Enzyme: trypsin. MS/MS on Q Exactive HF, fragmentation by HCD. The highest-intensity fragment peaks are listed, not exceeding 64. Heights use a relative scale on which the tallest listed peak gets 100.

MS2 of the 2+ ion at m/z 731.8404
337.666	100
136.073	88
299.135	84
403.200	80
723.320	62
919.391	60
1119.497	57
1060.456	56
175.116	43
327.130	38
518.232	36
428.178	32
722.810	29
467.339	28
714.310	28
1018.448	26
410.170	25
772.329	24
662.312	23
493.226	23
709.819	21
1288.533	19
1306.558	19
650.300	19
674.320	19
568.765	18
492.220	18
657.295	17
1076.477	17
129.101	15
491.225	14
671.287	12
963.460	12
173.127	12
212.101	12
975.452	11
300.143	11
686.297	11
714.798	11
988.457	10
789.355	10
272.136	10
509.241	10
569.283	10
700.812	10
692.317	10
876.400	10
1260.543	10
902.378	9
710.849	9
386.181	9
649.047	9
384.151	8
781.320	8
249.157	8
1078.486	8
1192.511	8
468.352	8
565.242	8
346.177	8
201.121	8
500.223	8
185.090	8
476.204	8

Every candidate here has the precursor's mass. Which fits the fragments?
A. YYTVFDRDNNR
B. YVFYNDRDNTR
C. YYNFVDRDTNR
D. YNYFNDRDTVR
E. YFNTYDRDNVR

Answer: A
b and y ions with a match: 11 for A, 2 for B, 4 for C, 2 for D and 2 for E.

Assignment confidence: secure
Marked peaks: [(337.666, "y5^2"), (136.073, "Y immonium"), (299.135, "a2"), (403.200, "y3"), (723.320, "precursor-17^2"), (919.391, "y7-17"), (1119.497, "y9-17"), (1060.456, "b8"), (175.116, "y1"), (327.130, "b2"), (518.232, "y4"), (428.178, "b3"), (1018.448, "y8-17"), (410.170, "b3-18"), (772.329, "y6-17"), (1288.533, "b10"), (650.300, "y10^2"), (674.320, "b5"), (568.765, "y9^2"), (657.295, "y5-17"), (173.127, "internal-TV-28"), (789.355, "b6"), (272.136, "y2-17"), (509.241, "b4-18"), (1260.543, "a10"), (386.181, "y3-17"), (201.121, "internal-TV"), (500.223, "y4-18")]